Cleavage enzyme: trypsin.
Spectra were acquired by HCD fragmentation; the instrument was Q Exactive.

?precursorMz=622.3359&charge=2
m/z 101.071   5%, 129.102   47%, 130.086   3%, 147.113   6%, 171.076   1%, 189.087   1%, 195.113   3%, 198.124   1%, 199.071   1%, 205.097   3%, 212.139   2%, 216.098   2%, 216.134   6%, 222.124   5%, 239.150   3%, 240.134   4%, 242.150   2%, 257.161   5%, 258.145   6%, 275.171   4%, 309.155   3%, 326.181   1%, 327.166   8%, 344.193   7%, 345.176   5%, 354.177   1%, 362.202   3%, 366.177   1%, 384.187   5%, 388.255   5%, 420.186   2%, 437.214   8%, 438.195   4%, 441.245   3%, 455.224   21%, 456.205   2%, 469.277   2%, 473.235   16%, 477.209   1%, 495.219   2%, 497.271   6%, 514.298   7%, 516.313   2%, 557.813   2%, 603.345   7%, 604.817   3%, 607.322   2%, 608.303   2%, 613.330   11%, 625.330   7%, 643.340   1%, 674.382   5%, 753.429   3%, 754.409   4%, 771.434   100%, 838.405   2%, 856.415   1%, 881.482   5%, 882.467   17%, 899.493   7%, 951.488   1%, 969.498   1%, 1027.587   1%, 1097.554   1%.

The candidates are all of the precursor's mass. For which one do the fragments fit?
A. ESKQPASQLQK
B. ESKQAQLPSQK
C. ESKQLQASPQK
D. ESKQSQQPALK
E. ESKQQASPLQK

A
b and y ions that find a matching peak: 16 for A, 13 for B, 11 for C, 9 for D and 13 for E.

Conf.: very strong, 99%
Fragment matches:
- y1 +K, 147.113
- y2 +Q, 275.171
- y3 +L, 388.255
- y4 +Q, 516.313
- y5 +S, 603.345
- y6 +A, 674.382
- y7 +P, 771.434
- y8 +Q, 899.493
- y9 +K, 1027.587
- y9²⁺, 514.298
- y10²⁺ +S, 557.813
- b3 +ESK, 345.176
- b4 +Q, 473.235
- b8, 856.415
- b9 +L, 969.498
- b10 +Q, 1097.554
- y1-H2O, 129.102
- y1-NH3, 130.086
- y2-H2O, 257.161
- y2-NH3, 258.145
- y7-H2O, 753.429
- y7-NH3, 754.409
- y8-H2O, 881.482
- y8-NH3, 882.467
- y8-H2O²⁺, 441.245
- b2-H2O, 199.071
- b3-H2O, 327.166
- b4-H2O, 455.224
- b4-NH3, 456.205
- b8-H2O, 838.405
- b9-H2O, 951.488
- a2, 189.087
- precursor-H2O²⁺, 613.330
- internal-SK-H2O, 198.124
- internal-SQ, 216.098
- internal-SK, 216.134
- internal-QL, 242.150
- internal-SKQ-H2O, 326.181
- internal-SKQ, 344.193
- internal-QPAS, 384.187
- internal-PASQL, 497.271
- internal-PASQLQ, 625.330
- imm. Q, 101.071